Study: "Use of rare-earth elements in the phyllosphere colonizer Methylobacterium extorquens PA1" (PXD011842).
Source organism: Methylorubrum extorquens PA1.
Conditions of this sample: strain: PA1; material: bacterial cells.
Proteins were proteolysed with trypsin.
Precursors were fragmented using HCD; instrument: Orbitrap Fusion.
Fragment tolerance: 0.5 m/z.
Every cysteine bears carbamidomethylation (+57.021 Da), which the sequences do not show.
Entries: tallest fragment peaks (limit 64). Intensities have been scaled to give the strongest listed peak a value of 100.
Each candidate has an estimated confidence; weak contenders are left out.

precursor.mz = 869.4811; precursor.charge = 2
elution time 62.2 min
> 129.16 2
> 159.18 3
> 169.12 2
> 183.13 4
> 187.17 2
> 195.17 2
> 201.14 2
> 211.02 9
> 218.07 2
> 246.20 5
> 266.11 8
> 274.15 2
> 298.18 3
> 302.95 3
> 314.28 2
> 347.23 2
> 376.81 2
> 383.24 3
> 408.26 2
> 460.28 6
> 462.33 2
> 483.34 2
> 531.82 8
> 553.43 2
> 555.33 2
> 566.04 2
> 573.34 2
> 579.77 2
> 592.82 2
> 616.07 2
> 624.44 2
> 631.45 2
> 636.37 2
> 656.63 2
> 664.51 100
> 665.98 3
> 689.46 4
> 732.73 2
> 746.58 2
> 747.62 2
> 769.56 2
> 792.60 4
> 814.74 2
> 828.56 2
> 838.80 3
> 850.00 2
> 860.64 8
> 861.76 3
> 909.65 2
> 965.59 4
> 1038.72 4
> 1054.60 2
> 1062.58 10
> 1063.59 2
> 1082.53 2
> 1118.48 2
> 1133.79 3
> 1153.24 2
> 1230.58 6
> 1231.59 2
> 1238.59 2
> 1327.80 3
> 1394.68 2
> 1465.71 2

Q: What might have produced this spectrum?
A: TVPLPPAPPPGEPIEAR
Probability: 99%
Not ruled out: none

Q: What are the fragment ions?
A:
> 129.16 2 [?]
> 159.18 3 [?]
> 169.12 2 [?]
> 183.13 4 [b2-H2O]
> 187.17 2 [?]
> 195.17 2 [?]
> 201.14 2 [b2]
> 211.02 9 [?]
> 218.07 2 [?]
> 246.20 5 [y2]
> 266.11 8 [?]
> 274.15 2 [?]
> 298.18 3 [b3]
> 302.95 3 [?]
> 314.28 2 [?]
> 347.23 2 [?]
> 376.81 2 [?]
> 383.24 3 [a4]
> 408.26 2 [?]
> 460.28 6 [?]
> 462.33 2 [?]
> 483.34 2 [?]
> 531.82 8 [y10++]
> 553.43 2 [?]
> 555.33 2 [?]
> 566.04 2 [?]
> 573.34 2 [?]
> 579.77 2 [?]
> 592.82 2 [?]
> 616.07 2 [?]
> 624.44 2 [?]
> 631.45 2 [?]
> 636.37 2 [?]
> 656.63 2 [?]
> 664.51 100 [y13++]
> 665.98 3 [?]
> 689.46 4 [?]
> 732.73 2 [?]
> 746.58 2 [?]
> 747.62 2 [?]
> 769.56 2 [y15++]
> 792.60 4 [?]
> 814.74 2 [?]
> 828.56 2 [?]
> 838.80 3 [?]
> 850.00 2 [?]
> 860.64 8 [parent-H2O++]
> 861.76 3 [?]
> 909.65 2 [?]
> 965.59 4 [y9]
> 1038.72 4 [?]
> 1054.60 2 [?]
> 1062.58 10 [y10]
> 1063.59 2 [y10 M+1]
> 1082.53 2 [?]
> 1118.48 2 [?]
> 1133.79 3 [y11]
> 1153.24 2 [?]
> 1230.58 6 [y12]
> 1231.59 2 [y12 M+1]
> 1238.59 2 [?]
> 1327.80 3 [y13]
> 1394.68 2 [?]
> 1465.71 2 [?]

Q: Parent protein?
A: Multifunctional fusion protein (aroK, A0A2N9AUD2), residues 2 to 18.